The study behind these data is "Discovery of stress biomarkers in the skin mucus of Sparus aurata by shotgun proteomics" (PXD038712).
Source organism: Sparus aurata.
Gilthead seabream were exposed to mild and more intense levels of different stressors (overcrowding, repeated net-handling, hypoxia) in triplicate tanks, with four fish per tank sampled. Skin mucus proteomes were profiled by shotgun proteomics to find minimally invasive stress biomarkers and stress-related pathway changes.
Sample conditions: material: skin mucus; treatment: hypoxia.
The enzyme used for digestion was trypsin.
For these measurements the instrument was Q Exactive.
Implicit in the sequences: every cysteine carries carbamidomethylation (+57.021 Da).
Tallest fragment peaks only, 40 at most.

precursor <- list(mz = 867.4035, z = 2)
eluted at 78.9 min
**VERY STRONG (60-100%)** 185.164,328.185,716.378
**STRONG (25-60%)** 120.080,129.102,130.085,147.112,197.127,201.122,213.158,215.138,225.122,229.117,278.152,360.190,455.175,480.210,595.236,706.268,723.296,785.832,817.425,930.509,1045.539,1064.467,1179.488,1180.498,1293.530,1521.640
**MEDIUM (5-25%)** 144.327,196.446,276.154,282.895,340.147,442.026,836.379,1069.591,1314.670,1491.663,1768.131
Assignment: EIDDSEDITPETLEK
Posterior probability: 0.99
PTMs: none; Monoisotopic mass: 1732.7891 Da; Intensity explained: 37%; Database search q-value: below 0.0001; Species: Sparus aurata; Neutral mass: 1732.792 Da; Order not shown by the fragments: E1-I2, D3-E6, P10-L13
Peak assignments:
y1-18	129.102
y1-17	130.085
y1	147.112
a2	215.138
b2-18	225.122
y2	276.154
b3-18	340.147
b4-18	455.175
y6	716.378
y7	817.425
y8	930.509
y9	1045.539
y13	1491.663